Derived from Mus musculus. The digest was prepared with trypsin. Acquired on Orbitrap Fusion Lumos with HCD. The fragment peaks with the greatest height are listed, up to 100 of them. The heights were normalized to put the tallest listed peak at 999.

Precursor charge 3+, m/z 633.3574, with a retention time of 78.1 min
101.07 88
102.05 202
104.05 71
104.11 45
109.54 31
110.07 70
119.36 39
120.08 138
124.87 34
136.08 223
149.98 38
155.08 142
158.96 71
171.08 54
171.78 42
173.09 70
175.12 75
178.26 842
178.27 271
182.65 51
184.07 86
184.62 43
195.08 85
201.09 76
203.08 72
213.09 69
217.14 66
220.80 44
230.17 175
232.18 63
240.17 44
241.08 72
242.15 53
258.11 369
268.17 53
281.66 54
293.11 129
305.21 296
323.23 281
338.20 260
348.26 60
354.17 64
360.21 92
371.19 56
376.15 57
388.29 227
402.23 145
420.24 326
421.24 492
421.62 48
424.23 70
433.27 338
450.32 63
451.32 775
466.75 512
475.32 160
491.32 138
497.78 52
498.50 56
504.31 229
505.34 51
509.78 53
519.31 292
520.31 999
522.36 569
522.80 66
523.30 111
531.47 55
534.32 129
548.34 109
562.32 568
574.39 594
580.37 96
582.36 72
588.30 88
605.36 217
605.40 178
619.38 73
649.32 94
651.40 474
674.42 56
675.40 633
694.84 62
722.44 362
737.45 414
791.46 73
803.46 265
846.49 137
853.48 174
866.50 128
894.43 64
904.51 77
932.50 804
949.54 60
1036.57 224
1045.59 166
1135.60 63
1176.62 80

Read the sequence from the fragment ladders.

With a charge of 3+, the precursor at m/z 633.3574 amounts to 1897.050 Da as a neutral molecule.

y series (read from the C-terminus; start 19.018, water plus a proton):
y1 451.32: +432.30 = K(+304.21)
y2 522.36: +71.04 = A
y3 651.40: +129.04 = E
y4 722.44: +71.04 = A
y5 853.48: +131.04 = M
Delta (MH+ - last y): 1044.58 = residues not identified by this step

b ladder (N-terminus first), start = proton (1.007):
b1 433.27: +432.26 = Q with the terminal +304.21
b2 562.32: +129.05 = E
b3 675.40: +113.08 = L/I
b4 803.46: +128.06 = Q
b5 932.50: +129.04 = E
b6 1045.59: +113.09 = L/I
b7 1176.62: +131.03 = M

Spectrum assigned to [+304.2071]-QEIQELMAEAK[+304.2071] (calc. 1897.048 Da). These steps cannot tell L from I.

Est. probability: 0.99
Annotation:
imm(Q)	101.07
imm(E)	102.05
imm(M)	104.05
intact tag	305.21
int EIQ	371.19
b1+	433.27
y1+	451.32
y2+	522.36
a2+	534.32
b2+	562.32
y3+	651.40
b3+	675.40
y4+	722.44
b4+	803.46
y5+	853.48
a5+	904.51
b5+	932.50
y6-NH3+	949.54
b6+	1045.59
b7+	1176.62